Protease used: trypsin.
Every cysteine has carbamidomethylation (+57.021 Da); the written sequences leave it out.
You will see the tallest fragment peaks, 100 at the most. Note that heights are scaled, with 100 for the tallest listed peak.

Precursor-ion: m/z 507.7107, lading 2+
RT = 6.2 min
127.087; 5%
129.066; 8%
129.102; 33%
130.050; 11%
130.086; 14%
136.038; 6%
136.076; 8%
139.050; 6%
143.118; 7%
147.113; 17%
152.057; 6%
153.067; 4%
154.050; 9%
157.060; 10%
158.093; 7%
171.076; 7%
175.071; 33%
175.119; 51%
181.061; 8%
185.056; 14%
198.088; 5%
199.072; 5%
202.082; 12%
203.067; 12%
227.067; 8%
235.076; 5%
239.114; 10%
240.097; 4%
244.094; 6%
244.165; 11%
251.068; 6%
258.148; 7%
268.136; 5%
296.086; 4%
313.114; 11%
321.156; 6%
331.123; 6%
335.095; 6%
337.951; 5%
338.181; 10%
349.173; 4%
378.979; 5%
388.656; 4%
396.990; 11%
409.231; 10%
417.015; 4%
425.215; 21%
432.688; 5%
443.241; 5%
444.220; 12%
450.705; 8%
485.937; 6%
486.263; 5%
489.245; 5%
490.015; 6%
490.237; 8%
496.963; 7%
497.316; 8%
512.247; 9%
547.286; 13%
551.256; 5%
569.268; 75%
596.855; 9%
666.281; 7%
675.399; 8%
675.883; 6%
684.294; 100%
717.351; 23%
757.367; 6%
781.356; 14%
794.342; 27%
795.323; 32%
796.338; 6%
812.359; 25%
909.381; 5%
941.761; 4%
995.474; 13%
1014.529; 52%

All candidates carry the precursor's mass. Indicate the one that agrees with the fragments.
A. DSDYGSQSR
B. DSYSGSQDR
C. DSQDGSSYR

Answer: C

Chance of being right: 99%
What each peak is: y1 +R = 175.119; y2 +Y = 338.181; y3 +S = 425.215; y4 +S = 512.247; y5 +G = 569.268; y6 +D = 684.294; y7 +Q = 812.359; b2 +DS = 203.067; b3 +Q = 331.123; y1-NH3 = 158.093; y2-NH3 = 321.156; y5-H2O = 551.256; y6-H2O = 666.281; y7-H2O = 794.342; y7-NH3 = 795.323; b2-H2O = 185.056; b3-H2O = 313.114; a2 = 175.071; QD internal = 244.094; imm. Y = 136.076